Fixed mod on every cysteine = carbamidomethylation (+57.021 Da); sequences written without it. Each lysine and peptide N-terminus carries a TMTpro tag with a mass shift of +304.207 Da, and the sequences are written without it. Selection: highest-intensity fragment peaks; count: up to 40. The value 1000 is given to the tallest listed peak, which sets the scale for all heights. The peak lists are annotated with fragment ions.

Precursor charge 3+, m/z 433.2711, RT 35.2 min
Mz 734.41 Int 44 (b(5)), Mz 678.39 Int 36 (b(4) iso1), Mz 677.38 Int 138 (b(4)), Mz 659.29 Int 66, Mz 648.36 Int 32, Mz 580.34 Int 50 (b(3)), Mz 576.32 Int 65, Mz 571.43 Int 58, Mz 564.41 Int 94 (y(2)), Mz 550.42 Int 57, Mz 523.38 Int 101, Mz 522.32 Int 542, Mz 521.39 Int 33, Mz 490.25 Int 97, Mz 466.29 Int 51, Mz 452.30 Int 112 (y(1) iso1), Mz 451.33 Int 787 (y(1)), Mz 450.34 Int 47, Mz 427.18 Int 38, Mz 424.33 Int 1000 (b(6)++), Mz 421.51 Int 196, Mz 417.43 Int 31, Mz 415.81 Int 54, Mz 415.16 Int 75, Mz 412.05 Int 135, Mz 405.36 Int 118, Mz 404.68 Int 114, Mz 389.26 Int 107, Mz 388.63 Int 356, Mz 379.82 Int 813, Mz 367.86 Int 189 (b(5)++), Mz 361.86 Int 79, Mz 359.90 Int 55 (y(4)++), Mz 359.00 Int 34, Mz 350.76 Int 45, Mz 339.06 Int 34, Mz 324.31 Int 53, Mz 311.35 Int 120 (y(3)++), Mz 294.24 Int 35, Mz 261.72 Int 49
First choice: SSTPGLK
How sure: 80%
Alternative assignments: DGVTVAK - 10%
The evidence is split between these peptides.
Observed mass: 1296.791 Da

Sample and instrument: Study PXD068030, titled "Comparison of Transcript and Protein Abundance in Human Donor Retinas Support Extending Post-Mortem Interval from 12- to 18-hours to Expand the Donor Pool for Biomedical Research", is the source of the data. organism=Homo sapiens. The sample: material: retina (macular punch inferior to fovea); mixed in multiplex: post-mortem interval 12 h and 18 h, 7 donors; fraction: high pH fraction 24% acetonitrile. The digesting enzyme was trypsin. Recorded with CID fragmentation (instrument: Orbitrap Eclipse). Low-resolution MS/MS; allow 0.5 m/z on fragment masses.